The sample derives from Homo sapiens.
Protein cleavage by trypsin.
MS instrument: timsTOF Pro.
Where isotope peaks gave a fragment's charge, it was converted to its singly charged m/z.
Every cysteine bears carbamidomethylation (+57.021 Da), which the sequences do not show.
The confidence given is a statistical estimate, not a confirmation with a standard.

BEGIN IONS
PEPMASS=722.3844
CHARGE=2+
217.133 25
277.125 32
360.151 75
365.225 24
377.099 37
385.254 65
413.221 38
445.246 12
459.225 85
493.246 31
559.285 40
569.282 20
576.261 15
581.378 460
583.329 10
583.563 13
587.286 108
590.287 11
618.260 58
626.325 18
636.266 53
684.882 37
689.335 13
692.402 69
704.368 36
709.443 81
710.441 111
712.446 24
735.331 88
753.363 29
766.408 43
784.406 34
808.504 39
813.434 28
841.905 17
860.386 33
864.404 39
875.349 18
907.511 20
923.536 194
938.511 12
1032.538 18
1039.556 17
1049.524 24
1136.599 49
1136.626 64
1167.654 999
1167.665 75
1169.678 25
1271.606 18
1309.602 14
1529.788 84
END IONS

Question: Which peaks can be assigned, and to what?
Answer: 385.25 [y3] | 459.23 [PFDV internal] | 581.38 [y5] | 587.29 [PFDVQ internal] | 618.26 [b5-18] | 636.27 [b5] | 692.40 [y6-17] | 709.44 [y6] | 735.33 [b6] | 808.50 [y7] | 923.54 [y8] | 1167.65 [y10]

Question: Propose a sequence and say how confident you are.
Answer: EFPFDVQPVPLR 0.99

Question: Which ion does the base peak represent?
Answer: That peak, m/z 1167.654, is y10: the last 10 residues (PFDVQPVPLR), charge 1+.